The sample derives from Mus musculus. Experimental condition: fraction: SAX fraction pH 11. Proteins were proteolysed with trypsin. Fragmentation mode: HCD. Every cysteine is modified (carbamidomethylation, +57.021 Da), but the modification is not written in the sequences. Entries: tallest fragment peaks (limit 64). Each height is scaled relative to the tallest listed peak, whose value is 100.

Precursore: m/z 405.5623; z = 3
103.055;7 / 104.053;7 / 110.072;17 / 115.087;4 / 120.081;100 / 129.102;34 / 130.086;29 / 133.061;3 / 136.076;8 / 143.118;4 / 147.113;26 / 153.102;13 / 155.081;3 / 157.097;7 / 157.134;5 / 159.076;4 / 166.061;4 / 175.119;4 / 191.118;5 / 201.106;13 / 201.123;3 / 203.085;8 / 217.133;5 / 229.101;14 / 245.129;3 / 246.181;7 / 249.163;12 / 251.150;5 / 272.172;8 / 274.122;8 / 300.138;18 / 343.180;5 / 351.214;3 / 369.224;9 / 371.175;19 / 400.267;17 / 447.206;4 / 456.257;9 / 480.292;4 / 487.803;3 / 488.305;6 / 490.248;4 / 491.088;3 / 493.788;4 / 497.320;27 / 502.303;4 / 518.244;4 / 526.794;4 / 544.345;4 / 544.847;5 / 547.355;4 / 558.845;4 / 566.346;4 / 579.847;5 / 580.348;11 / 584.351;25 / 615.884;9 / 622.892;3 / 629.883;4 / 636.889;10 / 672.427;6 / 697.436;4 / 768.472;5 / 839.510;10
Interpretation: FPMAAISPPRK (prob. 99%)
Modifications: none; Calculated monoisotopic mass: 1213.6641 Da; Error: +0.8 ppm; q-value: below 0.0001; Protein's organism: Mus musculus; Neutral mass: 1213.665 Da; Stretches of unproven order: F1-P2, P9-R10
Ions assigned: 104.05 M immonium; 120.08 F immonium; 129.10 y1-H2O; 130.09 y1-NH3; 147.11 y1; 201.11 internal PM-CO; 201.12 internal IS; 203.09 internal MA; 217.13 a2; 229.10 internal PM; 245.13 b2; 249.16 y4²⁺; 274.12 internal MAA; 300.14 internal PMA; 351.21 internal PPR; 371.18 internal PMAA; 400.27 y3; 447.21 b4; 480.29 y4-NH3; 490.25 a5; 497.32 y4; 518.24 b5; 566.35 y5-H2O; 584.35 y5; 697.44 y6; 768.47 y7; 839.51 y8